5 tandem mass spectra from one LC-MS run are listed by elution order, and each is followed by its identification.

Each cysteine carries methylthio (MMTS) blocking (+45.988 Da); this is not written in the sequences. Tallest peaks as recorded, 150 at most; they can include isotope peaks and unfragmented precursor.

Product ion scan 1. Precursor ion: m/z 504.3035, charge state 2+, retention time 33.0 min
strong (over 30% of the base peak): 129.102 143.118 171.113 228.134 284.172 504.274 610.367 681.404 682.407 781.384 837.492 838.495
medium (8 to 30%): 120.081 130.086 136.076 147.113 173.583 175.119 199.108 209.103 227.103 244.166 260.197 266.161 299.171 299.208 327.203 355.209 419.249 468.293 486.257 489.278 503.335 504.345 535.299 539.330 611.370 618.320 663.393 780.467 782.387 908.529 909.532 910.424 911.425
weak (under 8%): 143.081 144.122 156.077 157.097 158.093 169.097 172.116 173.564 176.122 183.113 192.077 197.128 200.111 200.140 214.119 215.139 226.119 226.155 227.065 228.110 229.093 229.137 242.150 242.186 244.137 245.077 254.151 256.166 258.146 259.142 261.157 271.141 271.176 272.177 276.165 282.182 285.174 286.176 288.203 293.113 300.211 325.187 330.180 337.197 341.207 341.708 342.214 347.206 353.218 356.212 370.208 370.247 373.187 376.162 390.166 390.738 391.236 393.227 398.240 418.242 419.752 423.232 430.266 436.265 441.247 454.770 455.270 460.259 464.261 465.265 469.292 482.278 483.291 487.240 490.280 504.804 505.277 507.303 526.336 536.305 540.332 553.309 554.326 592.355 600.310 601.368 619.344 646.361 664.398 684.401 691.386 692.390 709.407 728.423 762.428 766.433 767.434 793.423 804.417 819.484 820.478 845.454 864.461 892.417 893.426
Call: VAKQTPHVK - 0.95
PTMs: none
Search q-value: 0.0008
Residues the ladder does not order: Q4-H7
What each peak is: y7 837.492 | y1-H2O 129.102 | a2 143.118 | b2 171.113 | y7 isotope 838.495 | b3 299.208 | y8 908.529 | y1 147.113 | y8 isotope 909.532 | y6++ 355.209 | y1-NH3 130.086 | y7++ 419.249 | y6-H2O 691.386 | y8++ 454.770 | y8++ isotope 455.270 | b3 isotope 300.211 | y6 709.407 | y6-H2O isotope 692.390 | y7-H2O 819.484 | y7++ isotope 419.752 | b2 isotope 172.116 | b7 762.428 | b3-NH3 282.182 | a2 isotope 144.122

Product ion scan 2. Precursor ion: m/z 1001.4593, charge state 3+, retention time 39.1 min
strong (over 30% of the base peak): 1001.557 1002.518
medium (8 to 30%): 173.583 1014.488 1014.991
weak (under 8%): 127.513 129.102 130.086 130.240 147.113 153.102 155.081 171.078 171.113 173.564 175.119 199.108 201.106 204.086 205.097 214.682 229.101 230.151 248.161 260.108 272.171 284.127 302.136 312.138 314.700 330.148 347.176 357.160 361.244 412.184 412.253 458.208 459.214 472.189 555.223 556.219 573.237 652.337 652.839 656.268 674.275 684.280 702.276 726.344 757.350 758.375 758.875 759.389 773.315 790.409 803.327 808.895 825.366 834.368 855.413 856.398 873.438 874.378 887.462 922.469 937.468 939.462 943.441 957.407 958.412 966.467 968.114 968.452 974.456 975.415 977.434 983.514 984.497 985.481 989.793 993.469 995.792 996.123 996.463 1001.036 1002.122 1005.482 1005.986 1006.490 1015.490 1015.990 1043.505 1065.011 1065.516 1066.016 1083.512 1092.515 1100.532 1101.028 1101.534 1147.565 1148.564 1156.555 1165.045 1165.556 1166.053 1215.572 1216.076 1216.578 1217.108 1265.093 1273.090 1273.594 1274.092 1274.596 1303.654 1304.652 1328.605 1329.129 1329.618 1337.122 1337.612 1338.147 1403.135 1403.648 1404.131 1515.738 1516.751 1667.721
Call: TPMQDTEATPGEQTPDRPQSGSGGSELTK - 0.99
PTMs: none
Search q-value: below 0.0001
Residues the ladder does not order: T1-P2, P10-Q13, P15-D16, P18-E26
What each peak is: y20++ 1014.488 | y20++ isotope 1014.991 | y20++ 2nd isotope 1015.490 | y25++ isotope 1273.594 | y25++ 2nd isotope 1274.092 | y21++ isotope 1065.516 | y24++ isotope 1216.076 | y22++ 1100.532 | y22++ isotope 1101.028 | y23++ isotope 1165.556 | y21++ 1065.011 | y25++ 1273.090 | y21++ 2nd isotope 1066.016 | y24++ 1215.572 | y24++ 2nd isotope 1216.578 | y2 248.161 | precursor-NH3+++ isotope 996.123 | y22++ 2nd isotope 1101.534 | b2 199.108 | precursor-NH3+++ 995.792 | y23++ 2nd isotope 1166.053 | b5 573.237 | y15++ 758.375 | internal-PMQD 472.189 | a2 171.113 | internal-PMQ 357.160 | y26-NH3++ 1328.605 | y20-H2O++ isotope 1005.986 | y26++ isotope 1337.612 | y13 1303.654 | b8 874.378 | y15 isotope 1516.751 | y20-H2O++ 1005.482 | y20-H2O++ 2nd isotope 1006.490 | b9-H2O 957.407 | precursor-NH3+++ 2nd isotope 996.463 | y20++ 3rd isotope 1015.990 | y15++ isotope 758.875 | y23++ 1165.045 | y13++ 652.337 | b7 803.327 | y3 361.244 | b4 458.208 | y12 1147.565 | b9 975.415 | y25++ 3rd isotope 1274.596 | internal-PGEQ 412.184 | y13 isotope 1304.652 | b3-H2O 312.138 | y1 147.113 | b9-H2O isotope 958.412 | internal-PM-CO 201.106 | y15 1515.738 | y23-NH3++ 1156.555 | internal-MQ 260.108 | y26++ 1337.122 | b6 674.275 | y1-H2O 129.102 | b6-H2O 656.268 | internal-PMQDTE 702.276 | y16++ 808.895 | y13++ isotope 652.839 | y12 isotope 1148.564 | b5-H2O 555.223 | internal-TEA 302.136 | y1-NH3 130.086 | b3 330.148 | b4 isotope 459.214 | y2-H2O 230.151 | internal-PGE 284.127 | internal-PG 155.081 | internal-PM 229.101

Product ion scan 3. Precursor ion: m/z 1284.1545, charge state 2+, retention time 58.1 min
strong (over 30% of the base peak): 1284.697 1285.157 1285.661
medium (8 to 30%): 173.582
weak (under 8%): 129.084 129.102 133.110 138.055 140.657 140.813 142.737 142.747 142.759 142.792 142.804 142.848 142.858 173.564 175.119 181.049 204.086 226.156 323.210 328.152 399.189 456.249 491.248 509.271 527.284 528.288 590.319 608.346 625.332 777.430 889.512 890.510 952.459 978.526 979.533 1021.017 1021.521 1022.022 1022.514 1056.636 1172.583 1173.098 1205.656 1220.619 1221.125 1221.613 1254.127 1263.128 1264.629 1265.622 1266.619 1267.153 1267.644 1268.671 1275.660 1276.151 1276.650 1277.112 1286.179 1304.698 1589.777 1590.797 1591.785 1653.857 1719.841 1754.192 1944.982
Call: KPTEAPPKEPLDMEDLSSGLGVTR - 0.90
PTMs: none
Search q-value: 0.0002
Residues the ladder does not order: K1-P2, T3-E4, P6-E9, P10-D12, M13-D15, L16-T23
What each peak is: precursor-NH3++ isotope 1276.151 | b5 527.284 | precursor-NH3++ 1275.660 | precursor-NH3++ 2nd isotope 1276.650 | y9 889.512 | b5 isotope 528.288 | y19++ 1021.017 | y12 1264.629 | y9 isotope 890.510 | y15 1589.777 | y12 isotope 1265.622 | y1 175.119 | b2 226.156 | b9 978.526 | internal-PPK 323.210 | internal-PTEA 399.189 | internal-PTE 328.152 | b5-H2O 509.271 | b4 456.249

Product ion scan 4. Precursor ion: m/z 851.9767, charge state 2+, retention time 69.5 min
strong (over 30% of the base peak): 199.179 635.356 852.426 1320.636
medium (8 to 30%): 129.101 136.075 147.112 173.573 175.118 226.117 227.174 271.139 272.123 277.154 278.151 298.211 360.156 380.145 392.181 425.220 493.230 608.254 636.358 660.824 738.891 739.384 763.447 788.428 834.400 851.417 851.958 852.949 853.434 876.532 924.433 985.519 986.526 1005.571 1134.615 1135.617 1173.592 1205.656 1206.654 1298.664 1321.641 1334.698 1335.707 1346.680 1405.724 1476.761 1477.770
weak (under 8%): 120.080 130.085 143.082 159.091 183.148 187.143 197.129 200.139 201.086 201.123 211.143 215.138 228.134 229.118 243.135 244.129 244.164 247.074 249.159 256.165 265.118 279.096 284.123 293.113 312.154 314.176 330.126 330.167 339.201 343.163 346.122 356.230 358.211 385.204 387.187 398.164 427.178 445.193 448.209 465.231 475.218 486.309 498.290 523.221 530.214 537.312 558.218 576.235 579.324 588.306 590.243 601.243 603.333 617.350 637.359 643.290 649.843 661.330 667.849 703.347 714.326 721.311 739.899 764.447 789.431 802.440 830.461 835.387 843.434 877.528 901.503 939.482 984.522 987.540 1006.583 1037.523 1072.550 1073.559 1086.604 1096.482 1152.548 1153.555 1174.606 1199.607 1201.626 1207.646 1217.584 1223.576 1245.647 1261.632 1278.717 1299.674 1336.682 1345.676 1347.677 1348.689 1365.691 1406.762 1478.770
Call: LLAAEAEELKPLFMK - 0.99
PTMs: none
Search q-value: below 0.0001
Residues the ladder does not order: P11-L12
What each peak is: y5 635.356 | a2 199.179 | b2 227.174 | y10 1205.656 | y5 isotope 636.358 | y11 1334.698 | b3 298.211 | y6 763.447 | y13 1476.761 | y1-H2O 129.101 | y10 isotope 1206.654 | y9 1134.615 | y1 147.112 | y13++ 738.891 | y7 876.532 | y8 1005.571 | y12 1405.724 | y13 isotope 1477.770 | y11 isotope 1335.707 | y2 278.151 | y9 isotope 1135.617 | internal-AAE 272.123 | y3 425.220 | y6 isotope 764.447 | internal-PLF 358.211 | immonium F 120.080 | y7 isotope 877.528 | y13 2nd isotope 1478.770 | y8 isotope 1006.583 | internal-LAAE 385.204 | b5 498.290 | y1-NH3 130.085 | internal-LAA 256.165 | y10++ 603.333 | internal-EAE 330.126 | y11++ 667.849 | y5 2nd isotope 637.359 | b12 1278.717

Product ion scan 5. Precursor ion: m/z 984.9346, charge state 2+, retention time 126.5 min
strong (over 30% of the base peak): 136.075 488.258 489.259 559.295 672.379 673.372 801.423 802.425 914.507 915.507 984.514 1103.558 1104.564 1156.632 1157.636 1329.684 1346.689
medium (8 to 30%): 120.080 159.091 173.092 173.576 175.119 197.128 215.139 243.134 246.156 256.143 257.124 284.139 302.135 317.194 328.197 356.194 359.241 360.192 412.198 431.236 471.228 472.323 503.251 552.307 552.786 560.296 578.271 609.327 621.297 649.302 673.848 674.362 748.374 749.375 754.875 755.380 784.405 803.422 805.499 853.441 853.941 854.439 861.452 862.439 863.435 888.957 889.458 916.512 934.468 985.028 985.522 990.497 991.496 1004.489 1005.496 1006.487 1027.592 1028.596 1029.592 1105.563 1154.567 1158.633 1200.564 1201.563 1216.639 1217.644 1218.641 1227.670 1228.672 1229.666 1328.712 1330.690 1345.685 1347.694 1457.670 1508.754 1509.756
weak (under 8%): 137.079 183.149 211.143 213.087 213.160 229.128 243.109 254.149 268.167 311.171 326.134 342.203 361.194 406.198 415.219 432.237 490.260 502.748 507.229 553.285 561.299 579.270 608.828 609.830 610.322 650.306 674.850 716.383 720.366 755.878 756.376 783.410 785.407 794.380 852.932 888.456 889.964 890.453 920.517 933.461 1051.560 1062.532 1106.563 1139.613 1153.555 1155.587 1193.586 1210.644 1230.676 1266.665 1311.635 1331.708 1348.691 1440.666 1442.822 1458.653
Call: (+42.01)-ADPWQECMDYAVILAR - 0.90
PTMs: acetylation on the N-terminus
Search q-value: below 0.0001
Residues the ladder does not order: A1-P3, Q5-E6, Y10-V12
What each peak is: immonium Y 136.075 | y1 175.119 | y10 1200.564 | y2 246.156 | y12 1457.670 | y7 805.499 | immonium W 159.091 | y4 472.323 | y10 isotope 1201.563 | y3 359.241 | y2-NH3 229.128 | y9 1051.560 | immonium Y isotope 137.079 | b3 326.134 | y8 920.517
Probably mixed in: VGAGAPVYM(+15.99)AAVLEYLTAEILELAGNAAR/3 at m/z 983.85, with y3 317.194 | b5 356.194 | y4 431.236 | y5 488.258 | y6 559.295 | y7 672.379 | y8 801.423 | y9 914.507 | b11 1004.489 | y10 1027.592 | b12 1103.558 | y11 1156.632 | b13 1216.639 | y12 1227.670 | y13 1328.712 | b14 1345.685 | b15 1508.754

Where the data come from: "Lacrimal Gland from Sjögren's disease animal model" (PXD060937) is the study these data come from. Organism: Mus musculus. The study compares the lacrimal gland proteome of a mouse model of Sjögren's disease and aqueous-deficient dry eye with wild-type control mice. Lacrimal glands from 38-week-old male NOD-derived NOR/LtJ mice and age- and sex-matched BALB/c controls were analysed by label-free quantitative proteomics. Experimental condition: material: lacrimal gland; strain: NOR/LtJ (NOD-derived); health: Sjögren's disease model (dry eye); time: 38 weeks of age; extract: urea lysate, S-Trap tryptic digest. Digest: trypsin. Instrument: Orbitrap Fusion ETD; fragmentation: HCD.